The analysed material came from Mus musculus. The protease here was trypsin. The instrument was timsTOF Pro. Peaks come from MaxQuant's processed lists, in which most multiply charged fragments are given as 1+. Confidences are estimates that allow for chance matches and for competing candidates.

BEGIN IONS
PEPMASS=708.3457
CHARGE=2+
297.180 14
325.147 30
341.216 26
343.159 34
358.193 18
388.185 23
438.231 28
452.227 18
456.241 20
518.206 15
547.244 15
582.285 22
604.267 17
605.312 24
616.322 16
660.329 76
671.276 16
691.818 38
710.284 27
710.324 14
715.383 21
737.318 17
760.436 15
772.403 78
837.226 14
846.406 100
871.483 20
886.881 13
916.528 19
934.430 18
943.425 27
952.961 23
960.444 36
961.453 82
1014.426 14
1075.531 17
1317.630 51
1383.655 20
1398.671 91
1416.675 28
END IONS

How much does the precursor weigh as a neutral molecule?
Multiplying (m/z − 1.00728) by 2 gives a neutral mass of 1414.677 Da.

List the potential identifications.
QDVLNWLNEER 0.99

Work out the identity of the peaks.
ion	m/z
y_4	547.244
y_5	660.329
y_6	846.406
y_7	960.444
b_3	343.159
b_4	456.241
y_7-NH3	943.425
b_3-H2O	325.147
b_4-H2O	438.231

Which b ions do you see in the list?
b3 and b4.

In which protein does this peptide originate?
Serine/threonine-protein phosphatase 6 regulatory subunit 3 (Ppp6r3, Q922D4), residues 180 to 190.

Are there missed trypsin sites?
Missed cleavages: none.

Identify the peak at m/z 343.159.
m/z 343.159: b_3, the first 3 residues (QDV), charge 1+.